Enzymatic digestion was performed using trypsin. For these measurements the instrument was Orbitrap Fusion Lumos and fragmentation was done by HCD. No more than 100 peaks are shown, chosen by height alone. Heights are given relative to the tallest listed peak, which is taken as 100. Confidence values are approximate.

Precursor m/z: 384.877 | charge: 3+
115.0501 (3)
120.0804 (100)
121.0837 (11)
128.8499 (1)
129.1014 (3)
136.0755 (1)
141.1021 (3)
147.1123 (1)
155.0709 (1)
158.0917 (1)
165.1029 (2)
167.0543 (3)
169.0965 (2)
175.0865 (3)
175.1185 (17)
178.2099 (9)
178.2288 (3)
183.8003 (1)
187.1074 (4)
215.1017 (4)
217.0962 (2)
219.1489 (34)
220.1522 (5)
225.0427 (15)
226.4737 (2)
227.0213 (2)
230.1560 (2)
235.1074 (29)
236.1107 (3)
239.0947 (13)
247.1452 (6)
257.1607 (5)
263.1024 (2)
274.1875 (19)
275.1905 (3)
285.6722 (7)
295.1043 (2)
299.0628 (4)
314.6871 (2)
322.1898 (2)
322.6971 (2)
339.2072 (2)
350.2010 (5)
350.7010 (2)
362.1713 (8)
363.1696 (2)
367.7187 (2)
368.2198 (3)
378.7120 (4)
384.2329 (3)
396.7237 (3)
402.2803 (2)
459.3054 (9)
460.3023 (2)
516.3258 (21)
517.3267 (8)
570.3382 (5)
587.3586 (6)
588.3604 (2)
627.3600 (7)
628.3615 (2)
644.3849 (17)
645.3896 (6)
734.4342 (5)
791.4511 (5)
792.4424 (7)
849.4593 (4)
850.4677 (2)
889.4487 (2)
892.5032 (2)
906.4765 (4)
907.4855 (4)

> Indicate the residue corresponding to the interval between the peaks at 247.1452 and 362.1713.
The observed gap, 115.0261, agrees with the residue mass of aspartate (D), 115.0269.

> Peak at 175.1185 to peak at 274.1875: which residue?
A residue mass of 99.0684, that of valine (V), matches the observed gap of 99.0690.

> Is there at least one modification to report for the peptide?
Yes, the peptide carries a diglycine remnant of ubiquitin on K6.

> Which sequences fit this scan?
#1 FVDFQK(gg)VR	99%

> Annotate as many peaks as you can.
[(120.0804, "imm(F)"), (121.0837, "imm(F) isotope"), (158.0917, "y1-NH3"), (175.1185, "y1"), (187.1074, "int(VD-CO)"), (215.1017, "int(VD)"), (219.1489, "a2"), (220.1522, "a2 isotope"), (235.1074, "int(DF-CO)"), (236.1107, "int(DF-CO) isotope"), (247.1452, "b2"), (257.1607, "y2-NH3"), (263.1024, "int(DF)"), (274.1875, "y2"), (275.1905, "y2 isotope"), (322.6971, "y4 2+"), (362.1713, "b3"), (516.3258, "y3"), (517.3267, "y3 isotope"), (627.3600, "y4-NH3"), (628.3615, "y4-NH3 isotope"), (644.3849, "y4"), (645.3896, "y4 isotope"), (791.4511, "y5"), (889.4487, "y6-NH3"), (906.4765, "y6"), (907.4855, "y6 isotope")]